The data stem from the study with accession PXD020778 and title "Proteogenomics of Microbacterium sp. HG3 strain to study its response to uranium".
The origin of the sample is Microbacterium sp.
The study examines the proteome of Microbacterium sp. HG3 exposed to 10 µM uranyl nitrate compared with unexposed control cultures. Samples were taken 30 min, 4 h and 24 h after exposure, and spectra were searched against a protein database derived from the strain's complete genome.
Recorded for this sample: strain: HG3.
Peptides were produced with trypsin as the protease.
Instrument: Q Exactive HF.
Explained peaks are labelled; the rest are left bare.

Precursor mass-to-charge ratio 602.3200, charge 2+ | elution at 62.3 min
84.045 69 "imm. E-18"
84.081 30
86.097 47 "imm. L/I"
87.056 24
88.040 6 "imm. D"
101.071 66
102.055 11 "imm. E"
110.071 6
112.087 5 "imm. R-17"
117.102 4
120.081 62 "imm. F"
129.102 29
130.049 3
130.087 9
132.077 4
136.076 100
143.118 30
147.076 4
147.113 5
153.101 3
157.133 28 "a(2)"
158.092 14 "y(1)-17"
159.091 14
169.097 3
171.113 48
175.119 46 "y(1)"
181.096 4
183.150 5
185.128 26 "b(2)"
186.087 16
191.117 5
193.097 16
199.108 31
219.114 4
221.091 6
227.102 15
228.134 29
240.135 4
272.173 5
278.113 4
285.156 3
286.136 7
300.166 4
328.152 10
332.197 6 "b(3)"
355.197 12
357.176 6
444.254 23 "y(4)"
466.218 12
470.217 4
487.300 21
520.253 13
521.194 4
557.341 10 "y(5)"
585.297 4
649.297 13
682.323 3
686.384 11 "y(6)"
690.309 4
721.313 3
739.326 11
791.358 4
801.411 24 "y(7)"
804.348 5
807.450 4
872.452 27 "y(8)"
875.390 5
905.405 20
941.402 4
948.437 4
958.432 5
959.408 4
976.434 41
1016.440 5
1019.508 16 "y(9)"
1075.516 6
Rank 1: ALFADELPATR
Confidence in the match: 99%
Elemental formula: C54H86N14O17
Calculated monoisotopic mass: 1202.6295 Da
Bonds covered: 7 of 10
Observed mass: 1202.625 Da